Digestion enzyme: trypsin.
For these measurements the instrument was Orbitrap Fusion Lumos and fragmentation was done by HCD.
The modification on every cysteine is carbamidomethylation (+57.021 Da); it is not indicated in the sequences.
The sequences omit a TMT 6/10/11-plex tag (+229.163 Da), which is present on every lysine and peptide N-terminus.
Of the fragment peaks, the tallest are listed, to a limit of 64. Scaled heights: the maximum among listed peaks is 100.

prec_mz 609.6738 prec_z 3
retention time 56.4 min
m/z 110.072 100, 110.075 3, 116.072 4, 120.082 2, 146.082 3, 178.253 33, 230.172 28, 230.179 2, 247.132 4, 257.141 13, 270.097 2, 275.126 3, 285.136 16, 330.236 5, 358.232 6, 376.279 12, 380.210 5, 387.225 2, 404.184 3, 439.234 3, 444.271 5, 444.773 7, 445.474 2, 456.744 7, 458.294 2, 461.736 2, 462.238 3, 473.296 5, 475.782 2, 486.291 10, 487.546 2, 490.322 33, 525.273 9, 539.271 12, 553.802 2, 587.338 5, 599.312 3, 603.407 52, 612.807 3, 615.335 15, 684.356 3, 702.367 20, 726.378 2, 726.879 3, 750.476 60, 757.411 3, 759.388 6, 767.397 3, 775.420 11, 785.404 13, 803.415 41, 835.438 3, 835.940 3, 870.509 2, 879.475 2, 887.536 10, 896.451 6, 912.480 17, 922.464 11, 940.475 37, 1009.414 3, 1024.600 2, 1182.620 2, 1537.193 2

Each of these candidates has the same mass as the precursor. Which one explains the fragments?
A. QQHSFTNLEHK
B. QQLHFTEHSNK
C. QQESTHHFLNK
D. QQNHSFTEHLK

Select C (QQESTHHFLNK).

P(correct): 0.99
Annotation: 110.072 [imm. H], 120.082 [imm. F], 230.172 [tag ion], 247.132 [internal-HH-CO], 257.141 [internal-HF-CO], 275.126 [internal-HH], 285.136 [internal-HF], 330.236 [a1], 358.232 [b1], 376.279 [y1], 444.271 [y5^2], 458.294 [a2], 461.736 [b6-H2O^2], 473.296 [y2-NH3], 486.291 [b2], 490.322 [y2], 539.271 [b7^2], 587.338 [a3], 603.407 [y3], 612.807 [b8^2], 615.335 [b3], 684.356 [b4-H2O], 702.367 [b4], 726.879 [y10-NH3^2], 750.476 [y4], 775.420 [a5], 785.404 [b5-H2O], 803.415 [b5], 870.509 [y5-NH3], 887.536 [y5], 912.480 [a6], 922.464 [b6-H2O], 940.475 [b6], 1024.600 [y6]